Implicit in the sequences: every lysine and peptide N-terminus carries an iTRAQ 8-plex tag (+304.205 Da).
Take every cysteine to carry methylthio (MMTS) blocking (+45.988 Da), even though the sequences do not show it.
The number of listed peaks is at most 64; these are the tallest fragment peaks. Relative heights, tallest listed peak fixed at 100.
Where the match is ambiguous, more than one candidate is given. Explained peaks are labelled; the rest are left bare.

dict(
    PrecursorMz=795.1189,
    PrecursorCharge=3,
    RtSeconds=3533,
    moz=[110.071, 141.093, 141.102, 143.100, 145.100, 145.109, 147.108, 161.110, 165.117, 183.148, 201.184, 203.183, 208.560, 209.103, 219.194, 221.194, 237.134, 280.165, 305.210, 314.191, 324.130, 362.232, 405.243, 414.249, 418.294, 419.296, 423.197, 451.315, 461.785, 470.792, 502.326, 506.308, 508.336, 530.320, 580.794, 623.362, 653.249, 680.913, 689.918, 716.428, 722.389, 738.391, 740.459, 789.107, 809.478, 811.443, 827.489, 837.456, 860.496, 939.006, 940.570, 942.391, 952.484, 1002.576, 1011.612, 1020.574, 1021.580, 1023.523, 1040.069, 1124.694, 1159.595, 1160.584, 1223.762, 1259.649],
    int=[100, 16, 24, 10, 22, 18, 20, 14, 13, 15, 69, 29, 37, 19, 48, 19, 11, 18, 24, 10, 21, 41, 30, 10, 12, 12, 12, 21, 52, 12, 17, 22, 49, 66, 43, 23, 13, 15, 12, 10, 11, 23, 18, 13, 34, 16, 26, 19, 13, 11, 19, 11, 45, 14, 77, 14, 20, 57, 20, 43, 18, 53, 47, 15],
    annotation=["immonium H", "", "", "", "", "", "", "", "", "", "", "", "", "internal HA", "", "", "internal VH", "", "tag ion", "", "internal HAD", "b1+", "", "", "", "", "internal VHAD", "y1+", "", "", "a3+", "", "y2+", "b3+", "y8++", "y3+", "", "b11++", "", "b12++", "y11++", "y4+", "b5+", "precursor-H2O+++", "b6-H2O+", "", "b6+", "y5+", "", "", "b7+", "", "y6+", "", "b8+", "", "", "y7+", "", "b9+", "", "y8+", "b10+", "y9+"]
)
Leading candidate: GPAPLSLALVHADVDDGK
Posterior probability: 99%
Molecular formula: C92[13C]14H175N27[15N]2O32; Monoisotopic mass: 2382.3368 Da; Precursor mass error: -0.8 ppm; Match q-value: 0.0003; Stretches of unproven order: P2-A3, P4-L5

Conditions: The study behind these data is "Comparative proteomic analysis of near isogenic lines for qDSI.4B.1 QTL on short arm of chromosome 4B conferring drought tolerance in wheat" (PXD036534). In terms of species, the sample is from Triticum aestivum. Recorded for this sample: strain: near-isogenic line pair qDSI.4B.1-8; material: flag leaf; time: 7 days after anthesis; fraction: 8. Protease: trypsin. Data were collected on Q Exactive HF.